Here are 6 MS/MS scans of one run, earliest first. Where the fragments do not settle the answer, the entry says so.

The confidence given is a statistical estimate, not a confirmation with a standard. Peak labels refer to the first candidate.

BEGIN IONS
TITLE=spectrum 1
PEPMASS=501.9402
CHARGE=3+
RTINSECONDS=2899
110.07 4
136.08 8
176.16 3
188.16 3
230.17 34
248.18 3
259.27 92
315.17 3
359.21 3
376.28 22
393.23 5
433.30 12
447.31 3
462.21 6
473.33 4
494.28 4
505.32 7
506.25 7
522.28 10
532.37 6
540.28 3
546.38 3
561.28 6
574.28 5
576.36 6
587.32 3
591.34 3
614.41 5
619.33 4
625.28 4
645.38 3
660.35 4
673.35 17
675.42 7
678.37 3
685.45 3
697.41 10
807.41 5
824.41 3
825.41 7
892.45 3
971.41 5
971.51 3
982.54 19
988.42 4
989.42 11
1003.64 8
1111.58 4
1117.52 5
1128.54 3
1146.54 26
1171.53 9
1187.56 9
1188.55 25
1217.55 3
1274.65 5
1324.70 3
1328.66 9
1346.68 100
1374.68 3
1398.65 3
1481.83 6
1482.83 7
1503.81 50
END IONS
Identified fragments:
y1: 376.28
y2: 505.32
y4: 675.42
y7: 982.54
y8: 1111.58
b1: 393.23
b2: 522.28
b4: 678.37
b8: 1128.54
a2: 494.28
prec: 1503.81
immonium Y: 136.08
intact tag: 230.17
Candidate sequences: {"[TMT6plex]-YEVGEGIEK[TMT6plex] with a sodium ion in place of a proton (+21.982 Da) (unlocalised)": "40%"}

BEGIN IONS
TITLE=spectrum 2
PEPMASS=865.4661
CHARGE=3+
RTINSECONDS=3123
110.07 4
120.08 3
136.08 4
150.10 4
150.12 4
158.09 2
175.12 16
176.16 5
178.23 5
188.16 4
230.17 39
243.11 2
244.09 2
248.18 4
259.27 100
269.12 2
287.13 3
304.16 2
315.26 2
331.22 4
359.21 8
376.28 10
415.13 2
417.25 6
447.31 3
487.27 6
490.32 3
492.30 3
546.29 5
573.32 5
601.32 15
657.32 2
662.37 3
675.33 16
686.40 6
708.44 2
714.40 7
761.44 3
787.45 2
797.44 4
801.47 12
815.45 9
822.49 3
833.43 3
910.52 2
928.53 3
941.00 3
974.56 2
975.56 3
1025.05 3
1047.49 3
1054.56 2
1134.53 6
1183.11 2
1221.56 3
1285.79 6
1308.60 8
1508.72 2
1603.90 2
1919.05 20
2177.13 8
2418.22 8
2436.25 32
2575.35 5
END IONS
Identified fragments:
y1: 175.12
y2: 304.16
y3: 417.25
y4: 546.29
y5: 675.33
y9: 1047.49
y10: 1134.53
y11: 1221.56
y12: 1308.60
y13++: 833.43
b1: 359.21
b2: 487.27
b3: 601.32
b4: 714.40
b5: 815.45
b6: 928.53
b7: 1285.79
b11: 1603.90
b14: 1919.05
b16: 2177.13
y1-NH3: 158.09
y2-NH3: 287.13
y5-H2O: 657.32
b5-H2O: 797.44
b6-H2O: 910.52
a1: 331.22
a3: 573.32
a4: 686.40
a5: 787.45
intact tag: 230.17
Candidate sequences: {"[TMT6plex]-EQNITIK[TMT6plex]SSSGLSDEEIER with an M+1 precursor": "99%"}
PTMs: a TMT 6/10/11-plex tag on the N-terminus and a TMT 6/10/11-plex tag on K7 | Calculated monoisotopic mass: 2592.3648 Da | Share of listed intensity explained: 47%

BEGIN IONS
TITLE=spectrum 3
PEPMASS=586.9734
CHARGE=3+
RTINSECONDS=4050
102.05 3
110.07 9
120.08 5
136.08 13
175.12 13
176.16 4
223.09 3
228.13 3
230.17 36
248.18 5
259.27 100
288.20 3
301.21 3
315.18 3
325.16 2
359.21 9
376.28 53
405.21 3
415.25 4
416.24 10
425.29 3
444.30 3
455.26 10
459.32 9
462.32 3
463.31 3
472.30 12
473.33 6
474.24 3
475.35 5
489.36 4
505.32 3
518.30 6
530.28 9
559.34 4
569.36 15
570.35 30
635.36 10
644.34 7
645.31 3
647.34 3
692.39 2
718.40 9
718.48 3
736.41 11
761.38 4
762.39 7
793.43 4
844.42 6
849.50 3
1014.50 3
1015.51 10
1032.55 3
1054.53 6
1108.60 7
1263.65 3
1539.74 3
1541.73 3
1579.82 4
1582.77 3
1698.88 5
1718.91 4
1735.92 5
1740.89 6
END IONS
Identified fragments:
y1: 175.12
y3: 405.21
y4: 518.30
y5: 647.34
y6: 761.38
b1: 359.21
b2: 472.30
b3: 635.36
b4: 736.41
b5: 849.50
y7-CH4SO: 844.42
b4-H2O: 718.40
a2: 444.30
immonium E: 102.05
immonium Y: 136.08
intact tag: 230.17
y6 iso1: 762.39
Candidate sequences: {"[TMT6plex]-EIYTLM[Oxidation]NELTER with an M+2 precursor": "99%"}
PTMs: a TMT 6/10/11-plex tag on the N-terminus and oxidation on M6 | Calculated monoisotopic mass: 1755.8916 Da | Share of listed intensity explained: 28%

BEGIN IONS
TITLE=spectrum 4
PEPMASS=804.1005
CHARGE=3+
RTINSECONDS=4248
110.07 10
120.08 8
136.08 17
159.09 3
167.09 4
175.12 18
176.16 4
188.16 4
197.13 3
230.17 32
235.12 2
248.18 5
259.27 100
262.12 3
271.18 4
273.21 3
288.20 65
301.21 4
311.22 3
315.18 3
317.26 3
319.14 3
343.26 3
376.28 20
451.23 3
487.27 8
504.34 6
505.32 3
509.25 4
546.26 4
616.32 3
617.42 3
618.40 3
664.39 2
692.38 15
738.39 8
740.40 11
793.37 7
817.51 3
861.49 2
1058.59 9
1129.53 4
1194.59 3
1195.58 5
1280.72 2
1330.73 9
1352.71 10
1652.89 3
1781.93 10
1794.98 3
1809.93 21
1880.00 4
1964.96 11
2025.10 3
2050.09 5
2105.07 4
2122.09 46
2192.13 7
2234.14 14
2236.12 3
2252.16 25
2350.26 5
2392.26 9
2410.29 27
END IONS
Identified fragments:
y1: 175.12
y2: 288.20
y10: 1058.59
y14: 1794.98
b1: 301.21
b3: 487.27
b4: 616.32
b8: 1352.71
b13: 1809.93
y2-NH3: 271.18
b16-H2O: 2105.07
a1: 273.21
a13: 1781.93
prec: 2410.29
intact tag: 230.17
Candidate sequences: {"[TMT6plex]-AADELEK[TMT6plex]DGISAEVVDLR with a sodium ion in place of a proton (+21.982 Da); the site is not settled": "40%"}

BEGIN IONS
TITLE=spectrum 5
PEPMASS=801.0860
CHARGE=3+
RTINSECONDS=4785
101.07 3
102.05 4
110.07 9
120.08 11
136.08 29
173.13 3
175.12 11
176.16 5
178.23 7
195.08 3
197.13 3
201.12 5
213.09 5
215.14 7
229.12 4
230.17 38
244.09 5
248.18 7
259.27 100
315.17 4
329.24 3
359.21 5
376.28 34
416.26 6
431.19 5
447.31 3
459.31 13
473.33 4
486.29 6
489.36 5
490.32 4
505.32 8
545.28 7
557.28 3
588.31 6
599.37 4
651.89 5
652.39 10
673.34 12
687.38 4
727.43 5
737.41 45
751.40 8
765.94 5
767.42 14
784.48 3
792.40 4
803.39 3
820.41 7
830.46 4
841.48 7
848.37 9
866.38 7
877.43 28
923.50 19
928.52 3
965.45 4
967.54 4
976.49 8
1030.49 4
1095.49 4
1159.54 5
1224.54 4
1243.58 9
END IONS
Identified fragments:
y1: 376.28
y2: 505.32
y3: 652.39
y4: 767.42
y6: 967.54
b3: 545.28
b4: 673.34
b5: 820.41
b6: 877.43
b7: 976.49
internal AGVS: 315.17
immonium Q: 101.07
immonium E: 102.05
immonium F: 120.08
intact tag: 230.17
Candidate sequences: {"[TMT6plex]-EADQFGVETAGVSLN[Deamidated]FEK[TMT6plex] with an M+1 precursor": "90%"}
PTMs: a TMT 6/10/11-plex tag on the N-terminus, deamidation on N15 and a TMT 6/10/11-plex tag on K18 | Calculated monoisotopic mass: 2399.2262 Da | Share of listed intensity explained: 31%

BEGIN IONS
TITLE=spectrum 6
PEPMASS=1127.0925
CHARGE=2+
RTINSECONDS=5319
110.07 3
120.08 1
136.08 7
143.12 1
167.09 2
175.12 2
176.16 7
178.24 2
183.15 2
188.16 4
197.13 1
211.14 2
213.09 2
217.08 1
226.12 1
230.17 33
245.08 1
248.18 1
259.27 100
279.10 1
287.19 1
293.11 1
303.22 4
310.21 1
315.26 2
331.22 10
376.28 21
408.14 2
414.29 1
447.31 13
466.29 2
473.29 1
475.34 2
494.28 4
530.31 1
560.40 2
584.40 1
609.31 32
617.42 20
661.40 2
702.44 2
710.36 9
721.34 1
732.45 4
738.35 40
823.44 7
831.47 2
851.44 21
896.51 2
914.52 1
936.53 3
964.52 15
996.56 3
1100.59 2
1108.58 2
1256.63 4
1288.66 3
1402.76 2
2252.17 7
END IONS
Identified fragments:
y1: 376.28
y2: 447.31
y3: 560.40
y4: 617.42
y5: 732.45
y7: 996.56
y9: 1288.66
b1: 331.22
b2: 494.28
b3: 609.31
b4: 738.35
b5: 851.44
b6: 964.52
b8: 1256.63
y8-NH3: 1108.58
a1: 303.22
a2: 466.29
a4: 710.36
a5: 823.44
a6: 936.53
prec: 2252.17
internal DE-CO: 217.08
internal DE: 245.08
internal YD: 279.10
internal YE: 293.11
internal YDE: 408.14
immonium Y: 136.08
intact tag: 230.17
Candidate sequences: {"[TMT6plex]-TYDEILYETYN[Deamidated]GIAK[TMT6plex] with an M+1 precursor": "90%"}
PTMs: a TMT 6/10/11-plex tag on the N-terminus, deamidation on N11 and a TMT 6/10/11-plex tag on K15 | Calculated monoisotopic mass: 2251.1666 Da | Share of listed intensity explained: 64%

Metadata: Sample: Bacillus subtilis PY79. The sample: strain: PY79; material: mature spores; extract: high pH reversed-phase peptide fraction; fraction: 2. Proteins were proteolysed with trypsin. Note that the instrument was Orbitrap Fusion.